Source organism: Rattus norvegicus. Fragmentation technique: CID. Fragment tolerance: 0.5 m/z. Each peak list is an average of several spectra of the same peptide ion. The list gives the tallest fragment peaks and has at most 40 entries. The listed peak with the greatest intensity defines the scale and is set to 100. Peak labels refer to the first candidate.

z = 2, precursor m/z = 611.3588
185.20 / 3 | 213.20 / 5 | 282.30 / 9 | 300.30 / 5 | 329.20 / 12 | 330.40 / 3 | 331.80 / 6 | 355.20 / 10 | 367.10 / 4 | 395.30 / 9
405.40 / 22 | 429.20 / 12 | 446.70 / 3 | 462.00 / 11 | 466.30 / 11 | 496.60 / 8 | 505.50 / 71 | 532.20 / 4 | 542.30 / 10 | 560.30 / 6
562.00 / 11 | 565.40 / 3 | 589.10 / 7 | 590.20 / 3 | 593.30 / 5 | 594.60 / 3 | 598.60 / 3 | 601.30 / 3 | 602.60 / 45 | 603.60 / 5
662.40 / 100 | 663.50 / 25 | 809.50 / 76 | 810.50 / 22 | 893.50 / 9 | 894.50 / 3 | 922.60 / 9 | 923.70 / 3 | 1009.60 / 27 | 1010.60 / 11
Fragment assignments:
329.20 → y3 +GPR
466.30 → y4 +H
565.40 → y5 +V
662.40 → y6 +P
331.80 → y6++
809.50 → y7 +F
405.40 → y7++
922.60 → y8 +I
462.00 → y8++
1009.60 → y9 +S
505.50 → y9++
562.00 → y10++ +L
213.20 → b2 +VL
300.30 → b3 +S
560.30 → b5 +IF
893.50 → b8 +PVH
282.30 → b3-H2O
395.30 → b4-H2O
542.30 → b5-H2O
185.20 → a2
602.60 → precursor-H2O++
663.50 → y6 isotope
810.50 → y7 isotope
894.50 → b8 isotope
923.70 → y8 isotope
1010.60 → y9 isotope
Best hit: VLSIFPVHGPR (confidence 99%)
Mods: none
Formula: C58H92N16O13
Matched intensity: 87%
Cleavages seen: 8 of 10